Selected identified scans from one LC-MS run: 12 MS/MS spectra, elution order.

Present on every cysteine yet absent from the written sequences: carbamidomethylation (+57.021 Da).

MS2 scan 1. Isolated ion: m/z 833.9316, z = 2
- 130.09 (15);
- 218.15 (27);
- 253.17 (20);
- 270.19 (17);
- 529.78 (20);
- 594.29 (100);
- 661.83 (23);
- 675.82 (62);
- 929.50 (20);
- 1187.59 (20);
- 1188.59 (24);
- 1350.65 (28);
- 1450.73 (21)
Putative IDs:
#1 IRPPAHAADEEYVAK 0.90
Calculated monoisotopic mass: 1665.8475 Da
Bond coverage: 6 of 14
Precursor neutral mass: 1665.849 Da
Residues whose order the peaks leave open: I1-R2, P3-D9, A14-K15
Fragment ions:
594.29,b11++
675.82,b12++
1350.65,b12
218.15,y2
1188.59,b11 iso1
253.17,b2-NH3
1187.59,b11
529.78,b10++
929.50,b9
270.19,b2
130.09,y1-NH3

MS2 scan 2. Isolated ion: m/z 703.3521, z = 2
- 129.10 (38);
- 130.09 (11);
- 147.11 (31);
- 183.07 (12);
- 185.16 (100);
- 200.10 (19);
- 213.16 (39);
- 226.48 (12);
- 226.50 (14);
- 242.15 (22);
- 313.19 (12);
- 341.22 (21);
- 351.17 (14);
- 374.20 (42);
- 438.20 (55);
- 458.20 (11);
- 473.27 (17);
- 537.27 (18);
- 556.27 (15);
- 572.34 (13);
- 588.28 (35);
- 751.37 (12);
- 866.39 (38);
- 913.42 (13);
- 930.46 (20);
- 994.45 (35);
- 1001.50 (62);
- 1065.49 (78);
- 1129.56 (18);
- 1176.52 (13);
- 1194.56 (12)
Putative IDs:
#1 VLQAQDDVVSGM[Oxidation]K 0.99
Calculated monoisotopic mass: 1404.6919 Da
Bond coverage: 9 of 12
Precursor neutral mass: 1404.690 Da
Residues whose order the peaks leave open: V1-L2, D7-V8, G11-M12
Fragment ions:
185.16,a2
1065.49,y10
1001.50,y10-CH4SO
438.20,y4
374.20,y4-CH4SO
213.16,b2
129.10,y1-H2O
866.39,y8
588.28,y11-H2O++
994.45,y9
147.11,y1
242.15,int. LQ
341.22,b3
930.46,y9-CH4SO
200.10,int. QA
537.27,y5
473.27,y5-CH4SO
351.17,y3
1176.52,y11-NH3
572.34,y6-CH4SO
751.37,y7
313.19,int. LQA
130.09,y1-NH3

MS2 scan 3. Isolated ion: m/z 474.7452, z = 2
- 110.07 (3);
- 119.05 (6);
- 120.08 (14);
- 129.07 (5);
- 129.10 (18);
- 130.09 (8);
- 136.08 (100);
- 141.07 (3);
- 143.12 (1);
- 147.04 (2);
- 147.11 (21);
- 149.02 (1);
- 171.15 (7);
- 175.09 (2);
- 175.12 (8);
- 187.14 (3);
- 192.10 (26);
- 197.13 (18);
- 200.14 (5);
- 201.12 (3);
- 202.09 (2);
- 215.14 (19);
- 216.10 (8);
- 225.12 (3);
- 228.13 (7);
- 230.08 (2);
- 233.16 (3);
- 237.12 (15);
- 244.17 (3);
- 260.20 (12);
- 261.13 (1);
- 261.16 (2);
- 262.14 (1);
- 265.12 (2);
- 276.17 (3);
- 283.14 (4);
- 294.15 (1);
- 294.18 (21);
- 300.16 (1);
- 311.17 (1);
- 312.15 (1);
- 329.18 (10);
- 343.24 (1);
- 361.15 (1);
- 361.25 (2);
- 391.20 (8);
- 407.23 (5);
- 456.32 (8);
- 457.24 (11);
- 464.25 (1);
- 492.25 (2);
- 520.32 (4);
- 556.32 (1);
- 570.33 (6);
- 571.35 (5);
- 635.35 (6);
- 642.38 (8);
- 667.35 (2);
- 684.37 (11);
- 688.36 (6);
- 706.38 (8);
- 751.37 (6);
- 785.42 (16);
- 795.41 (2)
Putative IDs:
#1 YTNLYFK 0.99
Calculated monoisotopic mass: 947.4753 Da
Bond coverage: 6 of 6
Precursor neutral mass: 947.476 Da
Residues whose order the peaks leave open: none
Fragment ions:
136.08,immonium Y
147.11,y1
294.18,y2
129.10,y1-H2O
785.42,y6
237.12,a2
120.08,immonium F
457.24,y3
684.37,y5
329.18,int. TNL
391.20,int. NLY
216.10,int. TN
130.09,y1-NH3
228.13,int. NL
570.33,y4
200.14,int. NL-CO
276.17,y2-H2O
667.35,y5-NH3
265.12,b2
492.25,b4
311.17,int. TNL-H2O
361.15,b3-H2O
464.25,a4

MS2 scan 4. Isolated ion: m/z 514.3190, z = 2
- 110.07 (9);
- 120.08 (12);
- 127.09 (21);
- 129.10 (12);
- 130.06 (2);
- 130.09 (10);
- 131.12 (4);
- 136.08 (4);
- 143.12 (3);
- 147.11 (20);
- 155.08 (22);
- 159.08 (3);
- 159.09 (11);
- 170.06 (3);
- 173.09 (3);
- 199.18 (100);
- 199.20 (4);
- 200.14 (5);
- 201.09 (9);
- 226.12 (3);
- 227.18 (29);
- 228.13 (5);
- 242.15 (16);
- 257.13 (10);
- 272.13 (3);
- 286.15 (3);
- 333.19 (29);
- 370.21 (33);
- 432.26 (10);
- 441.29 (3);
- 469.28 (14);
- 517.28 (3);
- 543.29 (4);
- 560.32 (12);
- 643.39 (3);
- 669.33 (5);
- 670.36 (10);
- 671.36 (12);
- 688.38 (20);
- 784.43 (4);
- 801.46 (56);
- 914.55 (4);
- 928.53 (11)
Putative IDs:
#1 LIIQQVWK 0.99
Calculated monoisotopic mass: 1026.6226 Da
Bond coverage: 7 of 7
Precursor neutral mass: 1026.623 Da
Residues whose order the peaks leave open: none
Fragment ions:
199.18,a2
801.46,y6
370.21,int. IQQ
333.19,y2
227.18,b2
688.38,y5
147.11,y1
242.15,int. IQ
469.28,int. IQQV
129.10,y1-H2O
671.36,y5-NH3
560.32,y4
159.09,immonium W
130.09,y1-NH3
432.26,y3
257.13,int. QQ
228.13,int. QV
200.14,int. QV-CO
543.29,y4-NH3
914.55,y7
784.43,y6-NH3
286.15,int. VW

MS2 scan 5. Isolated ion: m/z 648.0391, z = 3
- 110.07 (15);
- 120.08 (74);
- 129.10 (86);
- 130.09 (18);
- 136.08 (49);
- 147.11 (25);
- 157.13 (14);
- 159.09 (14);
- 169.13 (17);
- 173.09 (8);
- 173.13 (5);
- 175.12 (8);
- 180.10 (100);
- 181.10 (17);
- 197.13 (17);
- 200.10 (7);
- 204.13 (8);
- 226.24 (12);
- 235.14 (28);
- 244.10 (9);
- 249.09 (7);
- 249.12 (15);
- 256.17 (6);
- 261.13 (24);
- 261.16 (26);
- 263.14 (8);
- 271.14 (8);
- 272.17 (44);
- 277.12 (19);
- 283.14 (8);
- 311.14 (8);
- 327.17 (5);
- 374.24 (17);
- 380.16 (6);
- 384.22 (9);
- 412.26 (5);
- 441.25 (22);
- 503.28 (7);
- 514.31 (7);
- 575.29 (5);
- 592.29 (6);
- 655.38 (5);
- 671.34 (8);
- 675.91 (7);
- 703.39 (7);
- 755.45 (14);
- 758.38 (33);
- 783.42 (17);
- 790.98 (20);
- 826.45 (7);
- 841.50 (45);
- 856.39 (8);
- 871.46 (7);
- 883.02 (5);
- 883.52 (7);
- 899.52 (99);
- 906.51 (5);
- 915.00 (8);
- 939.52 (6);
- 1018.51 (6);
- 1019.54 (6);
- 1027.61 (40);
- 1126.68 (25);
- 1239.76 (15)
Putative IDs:
#1 IM[Oxidation]TAAAQLVKPVSLELGGK 0.99
Calculated monoisotopic mass: 1941.0969 Da
Bond coverage: 15 of 18
Precursor neutral mass: 1941.095 Da
Residues whose order the peaks leave open: P11-V12, S13-L14
Fragment ions:
899.52,y9
129.10,y1-H2O
841.50,b16++
1027.61,y10
261.16,y3
147.11,y1
1126.68,y11
261.13,b2
790.98,y16++
130.09,y1-NH3
374.24,y4
197.13,b2-CH4SO
1239.76,y12
755.45,y15++
384.22,int. AAQL
204.13,y2
271.14,int. AAQ
915.00,y18++
883.52,y18-CH4SO++ iso1
703.39,y7
503.28,y5
675.91,y13-NH3++
514.31,y10++
906.51,y18-NH3++
883.02,y18-CH4SO++
412.26,int. AQLV
575.29,b6

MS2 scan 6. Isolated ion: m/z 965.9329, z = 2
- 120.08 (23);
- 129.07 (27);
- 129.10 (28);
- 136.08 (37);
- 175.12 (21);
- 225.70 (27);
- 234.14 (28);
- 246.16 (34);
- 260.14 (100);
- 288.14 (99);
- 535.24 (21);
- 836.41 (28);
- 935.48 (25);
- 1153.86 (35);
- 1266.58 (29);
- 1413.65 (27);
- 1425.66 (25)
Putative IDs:
#1 TWETFSEDVSTIDADSK 0.90
Calculated monoisotopic mass: 1929.8480 Da
Bond coverage: 7 of 16
Precursor neutral mass: 1929.851 Da
Residues whose order the peaks leave open: T1-W2, E3-T4, S6-D8, S10-I12, D13-D15, S16-K17
Fragment ions:
260.14,a2
288.14,b2
1266.58,y12
129.10,y1-H2O
836.41,y8
234.14,y2
1413.65,y13
935.48,y9
120.08,immonium F
535.24,y5

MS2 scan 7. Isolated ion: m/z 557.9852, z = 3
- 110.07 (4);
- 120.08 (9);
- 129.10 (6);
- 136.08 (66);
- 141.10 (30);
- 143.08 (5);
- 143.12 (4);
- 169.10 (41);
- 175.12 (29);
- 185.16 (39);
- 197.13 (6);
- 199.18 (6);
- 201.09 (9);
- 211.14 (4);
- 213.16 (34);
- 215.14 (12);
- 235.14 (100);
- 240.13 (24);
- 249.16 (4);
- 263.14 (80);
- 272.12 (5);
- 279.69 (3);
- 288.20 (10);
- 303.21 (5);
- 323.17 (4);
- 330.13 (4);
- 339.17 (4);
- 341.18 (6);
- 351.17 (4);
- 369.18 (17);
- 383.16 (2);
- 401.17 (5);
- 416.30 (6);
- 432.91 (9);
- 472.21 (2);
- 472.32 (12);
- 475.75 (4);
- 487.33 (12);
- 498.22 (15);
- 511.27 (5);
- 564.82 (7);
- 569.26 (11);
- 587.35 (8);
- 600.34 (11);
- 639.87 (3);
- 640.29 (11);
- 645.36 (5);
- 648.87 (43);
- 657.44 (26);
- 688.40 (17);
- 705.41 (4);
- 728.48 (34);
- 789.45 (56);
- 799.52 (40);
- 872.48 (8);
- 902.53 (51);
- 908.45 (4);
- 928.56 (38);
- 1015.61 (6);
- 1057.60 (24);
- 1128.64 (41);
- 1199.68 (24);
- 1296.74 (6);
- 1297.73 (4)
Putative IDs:
#1 VYIPAAEEAAVAALKR 0.99
Calculated monoisotopic mass: 1670.9356 Da
Bond coverage: 14 of 15
Precursor neutral mass: 1670.934 Da
Residues whose order the peaks leave open: V1-Y2
Fragment ions:
235.14,a2
263.14,b2
136.08,immonium Y
648.87,y13++
1128.64,y11
169.10,int. PA
799.52,y8
928.56,y9
728.48,y7
141.10,int. PA-CO
175.12,y1
657.44,y6
240.13,int. PAA
1057.60,y10
1199.68,y12
369.18,int. PAAE
498.22,int. PAAEE
487.33,y4
569.26,int. PAAEEA
600.34,y12++
432.91,y13+++
201.09,int. AE
564.82,y11++
416.30,y3
303.21,y2
401.17,int. AAEE
143.08,int. AA
272.12,int. AAE
705.41,y14++
330.13,int. AEE
211.14,int. IP
279.69,y5++
Probably co-isolated: VLITTDLLAR, charge 2, m/z 557.84; its peaks: b2 213.16, y4 472.32, y5 587.35, y6 688.40, y7 789.45, y8 902.53, y9 1015.61

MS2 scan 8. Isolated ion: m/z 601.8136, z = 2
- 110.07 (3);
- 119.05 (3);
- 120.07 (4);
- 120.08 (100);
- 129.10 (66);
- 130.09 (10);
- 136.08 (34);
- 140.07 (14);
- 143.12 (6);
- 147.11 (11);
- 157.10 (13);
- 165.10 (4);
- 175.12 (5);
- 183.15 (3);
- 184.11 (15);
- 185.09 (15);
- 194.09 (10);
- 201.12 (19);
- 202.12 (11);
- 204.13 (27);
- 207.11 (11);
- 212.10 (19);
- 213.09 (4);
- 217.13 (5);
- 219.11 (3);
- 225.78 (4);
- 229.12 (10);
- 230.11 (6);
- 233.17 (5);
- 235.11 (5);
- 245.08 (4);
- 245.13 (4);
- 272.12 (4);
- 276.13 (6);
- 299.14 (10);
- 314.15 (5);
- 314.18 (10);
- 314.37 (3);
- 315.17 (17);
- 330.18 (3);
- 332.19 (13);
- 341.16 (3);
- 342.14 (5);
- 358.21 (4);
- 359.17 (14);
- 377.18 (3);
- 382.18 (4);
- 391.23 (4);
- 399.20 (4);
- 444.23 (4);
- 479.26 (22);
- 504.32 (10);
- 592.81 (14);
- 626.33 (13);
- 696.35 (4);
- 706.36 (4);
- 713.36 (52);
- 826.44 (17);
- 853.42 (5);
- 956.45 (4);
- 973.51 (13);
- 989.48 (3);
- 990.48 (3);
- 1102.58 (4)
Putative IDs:
#1 QTFISFFQGK 0.99
Calculated monoisotopic mass: 1201.6132 Da
Bond coverage: 8 of 9
Precursor neutral mass: 1201.613 Da
Residues whose order the peaks leave open: Q1-T2
Fragment ions:
120.08,immonium F
129.10,y1-H2O
713.36,y6
204.13,y2
479.26,y4
201.12,int. IS
212.10,b2-H2O
826.44,y7
315.17,y3-NH3
592.81,p-H2O++
359.17,b3-H2O
332.19,y3
973.51,y8
626.33,y5
207.11,int. SF-CO
202.12,a2
147.11,y1
314.18,y3-H2O
130.09,y1-NH3
230.11,b2
276.13,int. FQ
853.42,b7-H2O
235.11,int. SF
706.36,b6-H2O
382.18,int. SFF
213.09,b2-NH3
377.18,b3

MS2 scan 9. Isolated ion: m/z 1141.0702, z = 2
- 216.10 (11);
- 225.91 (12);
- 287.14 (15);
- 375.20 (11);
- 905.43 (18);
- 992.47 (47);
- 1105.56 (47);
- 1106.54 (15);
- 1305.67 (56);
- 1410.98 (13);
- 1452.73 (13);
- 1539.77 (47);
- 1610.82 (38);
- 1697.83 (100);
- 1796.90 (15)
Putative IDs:
#1 TNAPTVSASFSILSNLTSDEAR 0.99
Calculated monoisotopic mass: 2280.1234 Da
Bond coverage: 12 of 21
Precursor neutral mass: 2280.126 Da
Residues whose order the peaks leave open: T1-N2, P4-T5, S11-I12, N15-D19, E20-R22
Fragment ions:
1697.83,y16
1305.67,y12
1539.77,y14
1105.56,y10
992.47,y9
1610.82,y15
905.43,y8
287.14,b3
1796.90,y17
1452.73,y13
216.10,b2
375.20,y3

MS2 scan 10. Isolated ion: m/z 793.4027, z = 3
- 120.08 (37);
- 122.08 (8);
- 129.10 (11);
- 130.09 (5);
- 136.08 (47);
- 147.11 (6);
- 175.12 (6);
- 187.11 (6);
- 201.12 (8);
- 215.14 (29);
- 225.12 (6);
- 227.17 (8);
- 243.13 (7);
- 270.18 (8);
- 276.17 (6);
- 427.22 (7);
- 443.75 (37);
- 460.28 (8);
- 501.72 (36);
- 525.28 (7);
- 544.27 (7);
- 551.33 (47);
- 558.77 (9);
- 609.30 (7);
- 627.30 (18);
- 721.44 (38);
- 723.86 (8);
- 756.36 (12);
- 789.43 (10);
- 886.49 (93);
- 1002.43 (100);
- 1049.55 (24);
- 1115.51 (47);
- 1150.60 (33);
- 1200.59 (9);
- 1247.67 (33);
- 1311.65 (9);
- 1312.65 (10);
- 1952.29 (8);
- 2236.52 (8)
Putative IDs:
#1 AQDRDGLMDLLTYPTVEEAIK 0.90
Calculated monoisotopic mass: 2377.1835 Da
Bond coverage: 9 of 20
Precursor neutral mass: 2377.186 Da
Residues whose order the peaks leave open: A1-L7, M8-D9, T15-E17, E18-I20
Fragment ions:
1002.43,b9
886.49,y8
1115.51,b10
136.08,immonium Y
443.75,y8++
501.72,b9++
1150.60,y10
215.14,int. LT
1049.55,y9
627.30,int. PTVEEA
756.36,b7
129.10,y1-H2O
1312.65,b12-H2O iso1
789.43,y7
1311.65,b12-H2O
201.12,int. TV
227.17,int. LL
460.28,y4
525.28,y9++
427.22,int. PTVE
147.11,y1
130.09,y1-NH3

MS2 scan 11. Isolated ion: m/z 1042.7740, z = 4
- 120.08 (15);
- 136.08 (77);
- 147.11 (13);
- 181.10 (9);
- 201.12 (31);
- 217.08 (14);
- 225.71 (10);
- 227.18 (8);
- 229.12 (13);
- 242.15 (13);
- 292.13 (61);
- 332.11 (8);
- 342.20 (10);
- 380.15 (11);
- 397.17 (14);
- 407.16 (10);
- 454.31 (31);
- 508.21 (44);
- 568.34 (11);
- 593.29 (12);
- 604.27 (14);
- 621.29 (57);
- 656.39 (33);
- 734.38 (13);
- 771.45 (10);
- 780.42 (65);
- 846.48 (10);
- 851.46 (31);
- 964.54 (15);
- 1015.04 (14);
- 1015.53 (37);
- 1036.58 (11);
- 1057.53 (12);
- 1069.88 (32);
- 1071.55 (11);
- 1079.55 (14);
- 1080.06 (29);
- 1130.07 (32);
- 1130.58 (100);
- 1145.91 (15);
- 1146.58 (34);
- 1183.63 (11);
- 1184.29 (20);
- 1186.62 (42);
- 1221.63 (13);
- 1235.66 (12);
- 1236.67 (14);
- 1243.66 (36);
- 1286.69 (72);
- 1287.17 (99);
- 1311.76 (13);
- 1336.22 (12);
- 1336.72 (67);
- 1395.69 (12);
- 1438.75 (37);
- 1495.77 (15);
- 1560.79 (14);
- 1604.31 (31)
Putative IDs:
#1 TDYQLIDISEDGFVSLLTESGNTKDDLRLPTDENLLK 0.90
Calculated monoisotopic mass: 4167.0747 Da
Bond coverage: 15 of 36
Precursor neutral mass: 4167.067 Da
Residues whose order the peaks leave open: T1-D2, D7-E10, D11-F13, S15-L16, S20-D26, L27-T31, D32-L36
Fragment ions:
136.08,immonium Y
1286.69,y23++
621.29,b5
508.21,b4
1186.62,y21++
1146.58,b31+++
656.39,y11++
1130.07,y20++
1080.06,y19++ iso1
1495.77,y27++
120.08,immonium F
1079.55,y19++
1015.04,y18++
217.08,b2
604.27,b5-NH3
734.38,b6
147.11,y1
1311.76,y11
1336.22,y24++
380.15,b3
342.20,int. LID
407.16,int. DYQ

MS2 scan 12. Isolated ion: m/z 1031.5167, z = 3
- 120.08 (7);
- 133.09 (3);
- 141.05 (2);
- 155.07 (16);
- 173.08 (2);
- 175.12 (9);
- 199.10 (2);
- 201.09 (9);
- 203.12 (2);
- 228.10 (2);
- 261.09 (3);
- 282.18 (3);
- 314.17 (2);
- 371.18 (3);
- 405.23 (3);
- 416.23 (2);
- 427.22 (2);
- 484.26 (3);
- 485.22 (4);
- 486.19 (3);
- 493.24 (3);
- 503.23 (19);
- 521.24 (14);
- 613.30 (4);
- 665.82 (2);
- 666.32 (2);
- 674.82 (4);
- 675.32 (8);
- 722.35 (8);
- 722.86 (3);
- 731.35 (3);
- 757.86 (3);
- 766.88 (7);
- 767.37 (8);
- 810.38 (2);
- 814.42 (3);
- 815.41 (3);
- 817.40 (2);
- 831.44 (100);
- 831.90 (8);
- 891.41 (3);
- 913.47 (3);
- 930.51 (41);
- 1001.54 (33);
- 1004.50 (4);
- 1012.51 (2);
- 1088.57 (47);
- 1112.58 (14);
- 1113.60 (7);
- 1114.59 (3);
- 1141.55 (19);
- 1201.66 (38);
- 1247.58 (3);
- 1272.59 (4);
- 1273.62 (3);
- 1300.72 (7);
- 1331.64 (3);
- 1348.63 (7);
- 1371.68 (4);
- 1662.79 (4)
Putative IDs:
#1 GTSFGAPCLLENTLAEMVISAVPSIEMVR 0.90
Calculated monoisotopic mass: 3091.5392 Da
Bond coverage: 14 of 28
Precursor neutral mass: 3091.528 Da
Residues whose order the peaks leave open: T2-A6, P7-L9, E11-N12, L14-M17, P23-E26, M27-V28
Fragment ions:
831.44,y7
1088.57,y10
930.51,y8
1201.66,y11
1001.54,y9
503.23,b6-H2O
521.24,b6
175.12,y1
201.09,int. AE
1348.63,b13
120.08,immonium F
1300.72,y12
613.30,int. PCLLE
1004.50,b10
814.42,y7-NH3
371.18,int. PCL
405.23,y3
1247.58,b12
891.41,b9
493.24,a6
484.26,int. PCLL
913.47,y8-NH3
261.09,int. EM
1012.51,y28+++
416.23,y7++
314.17,int. LAE
427.22,int. PSIE
228.10,b3-H2O

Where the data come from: Origin (species): Solanum lycopersicum. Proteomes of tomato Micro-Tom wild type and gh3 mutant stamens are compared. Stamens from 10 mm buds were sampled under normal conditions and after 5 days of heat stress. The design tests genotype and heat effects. Stamens ground, lysed in SDT buffer, FASP tryptic digestion, nano-UPLC coupled to Q Exactive Plus orbitrap mass spectrometer. enzyme=trypsin.